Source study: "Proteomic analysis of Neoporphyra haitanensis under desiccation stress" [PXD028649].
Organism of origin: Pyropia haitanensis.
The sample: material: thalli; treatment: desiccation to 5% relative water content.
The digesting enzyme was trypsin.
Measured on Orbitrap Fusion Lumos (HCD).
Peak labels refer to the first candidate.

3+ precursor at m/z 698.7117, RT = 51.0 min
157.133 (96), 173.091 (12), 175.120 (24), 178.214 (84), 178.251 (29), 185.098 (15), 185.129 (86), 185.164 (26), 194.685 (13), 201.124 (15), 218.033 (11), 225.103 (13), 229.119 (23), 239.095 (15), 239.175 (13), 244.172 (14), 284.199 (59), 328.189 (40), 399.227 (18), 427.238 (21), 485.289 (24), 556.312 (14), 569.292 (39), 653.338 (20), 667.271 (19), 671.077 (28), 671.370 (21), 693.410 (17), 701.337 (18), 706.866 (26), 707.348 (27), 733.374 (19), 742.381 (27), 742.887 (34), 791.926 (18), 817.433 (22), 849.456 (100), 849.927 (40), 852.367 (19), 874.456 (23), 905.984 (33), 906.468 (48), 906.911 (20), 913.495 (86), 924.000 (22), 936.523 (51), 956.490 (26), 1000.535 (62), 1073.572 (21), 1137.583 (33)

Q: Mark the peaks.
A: 175.12 [y1], 485.29 [y5], 556.31 [y6], 913.50 [y9], 1000.54 [y10], 1137.58 [y11], 569.29 [y11++], 706.87 [y14++], 742.38 [y15++], 791.93 [y16++], 905.98 [y18++], 185.13 [b2], 284.20 [b3], 733.37 [y15-H2O++], 157.13 [a2], 201.12 [int(LD-CO)], 229.12 [int(LD)], 328.19 [int(VLD)], 399.23 [int(LDVA)], 742.89 [y15++ isotope]

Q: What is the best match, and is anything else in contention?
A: AIVLDVAGAFHSPLM(+15.99)APAAAR
Reliability: firm, 99%